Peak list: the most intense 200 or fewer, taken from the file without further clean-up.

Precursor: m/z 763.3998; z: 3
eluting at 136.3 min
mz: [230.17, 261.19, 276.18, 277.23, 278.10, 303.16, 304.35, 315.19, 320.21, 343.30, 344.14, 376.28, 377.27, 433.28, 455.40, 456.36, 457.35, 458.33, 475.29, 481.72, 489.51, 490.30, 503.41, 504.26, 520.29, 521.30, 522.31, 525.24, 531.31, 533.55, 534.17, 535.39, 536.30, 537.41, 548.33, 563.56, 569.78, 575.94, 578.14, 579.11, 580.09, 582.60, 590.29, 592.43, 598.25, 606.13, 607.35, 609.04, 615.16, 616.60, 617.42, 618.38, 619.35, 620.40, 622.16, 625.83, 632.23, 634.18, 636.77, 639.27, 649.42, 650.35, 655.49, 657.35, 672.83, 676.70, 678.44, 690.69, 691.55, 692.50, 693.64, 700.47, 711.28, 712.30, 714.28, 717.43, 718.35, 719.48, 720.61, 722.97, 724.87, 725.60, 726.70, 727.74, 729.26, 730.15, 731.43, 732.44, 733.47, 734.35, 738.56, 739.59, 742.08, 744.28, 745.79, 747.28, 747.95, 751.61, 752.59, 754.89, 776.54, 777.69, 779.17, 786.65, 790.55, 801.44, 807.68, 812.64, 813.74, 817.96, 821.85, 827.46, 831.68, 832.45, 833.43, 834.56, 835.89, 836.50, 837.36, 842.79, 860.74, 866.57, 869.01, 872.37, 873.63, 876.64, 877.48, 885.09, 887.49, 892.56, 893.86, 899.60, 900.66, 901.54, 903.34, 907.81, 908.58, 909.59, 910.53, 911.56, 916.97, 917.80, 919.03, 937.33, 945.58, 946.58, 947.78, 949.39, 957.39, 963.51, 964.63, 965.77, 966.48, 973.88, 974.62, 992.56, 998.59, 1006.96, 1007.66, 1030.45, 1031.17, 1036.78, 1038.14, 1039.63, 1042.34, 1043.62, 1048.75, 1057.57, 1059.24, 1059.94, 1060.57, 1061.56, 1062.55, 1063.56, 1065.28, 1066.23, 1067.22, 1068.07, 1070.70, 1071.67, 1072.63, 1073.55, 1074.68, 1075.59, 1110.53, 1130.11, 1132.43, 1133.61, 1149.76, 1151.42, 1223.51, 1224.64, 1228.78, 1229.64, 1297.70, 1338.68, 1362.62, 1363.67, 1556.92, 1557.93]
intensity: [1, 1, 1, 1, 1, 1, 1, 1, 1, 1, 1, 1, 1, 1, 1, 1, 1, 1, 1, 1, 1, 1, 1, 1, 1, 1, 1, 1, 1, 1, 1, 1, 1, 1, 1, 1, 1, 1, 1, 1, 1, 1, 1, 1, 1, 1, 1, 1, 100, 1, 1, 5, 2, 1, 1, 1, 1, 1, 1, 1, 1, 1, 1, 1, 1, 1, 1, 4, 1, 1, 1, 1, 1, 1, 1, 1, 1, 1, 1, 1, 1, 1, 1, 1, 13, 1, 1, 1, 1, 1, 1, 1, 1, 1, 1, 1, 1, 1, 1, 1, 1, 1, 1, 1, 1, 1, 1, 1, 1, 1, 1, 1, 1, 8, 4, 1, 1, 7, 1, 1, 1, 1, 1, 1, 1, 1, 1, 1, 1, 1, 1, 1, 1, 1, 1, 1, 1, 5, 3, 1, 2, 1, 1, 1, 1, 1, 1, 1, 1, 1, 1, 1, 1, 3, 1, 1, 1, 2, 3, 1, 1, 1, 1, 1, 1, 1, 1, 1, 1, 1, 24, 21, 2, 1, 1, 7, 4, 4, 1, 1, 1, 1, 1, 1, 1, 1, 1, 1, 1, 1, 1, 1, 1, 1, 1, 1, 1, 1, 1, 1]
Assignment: [+229.1629]-LC[+57.0215]DVDIDYRPYLC[+57.0215]K[+229.1629] [99%]
Modifications: a TMT 6/10/11-plex tag on the N-terminus, carbamidomethylation on C2, carbamidomethylation on C13 and a TMT 6/10/11-plex tag on K14
Formula: C96[13C]8H164N22[15N]2O29S2
Explained intensity: 59%
Protein match: DNA repair protein XRCC2 (XRCC2, O43543)
Residues: 216-229
Organism: Homo sapiens
Order not fixed by the main ion series: C2-D3, V4-D5, I6-D7, Y8-R9, P10-K14
Interpreted peaks: 615.16 -> y7++, 1060.57 -> b7+, 729.26 -> y9++, 832.45 -> b5+, 909.59 -> y5+, 618.38 -> b3+, 833.43 -> b5+ isotope, 690.69 -> b9++, 910.53 -> y5+ isotope, 973.88 -> y13++, 619.35 -> b3+ isotope

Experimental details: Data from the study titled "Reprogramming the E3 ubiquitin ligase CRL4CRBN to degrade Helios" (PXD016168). Organism: Homo sapiens. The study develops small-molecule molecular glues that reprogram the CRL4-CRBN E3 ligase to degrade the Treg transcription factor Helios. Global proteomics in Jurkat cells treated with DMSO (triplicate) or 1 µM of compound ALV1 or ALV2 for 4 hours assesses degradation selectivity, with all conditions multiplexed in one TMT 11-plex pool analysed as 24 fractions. Sample conditions: run type: fraction series; strain: Jurkat; material: cells; health: T-cell acute lymphoblastic leukemia cell line; time: 4 hours; tmt channels: vehicle (DMSO) x3, ALV1 1 µM, ALV2 1 µM; fraction: 9. The peptides come from proteins digested with trypsin. Tandem mass spectra were obtained on Orbitrap Fusion Lumos by means of CID fragmentation. Fragment tolerance: 0.5 m/z.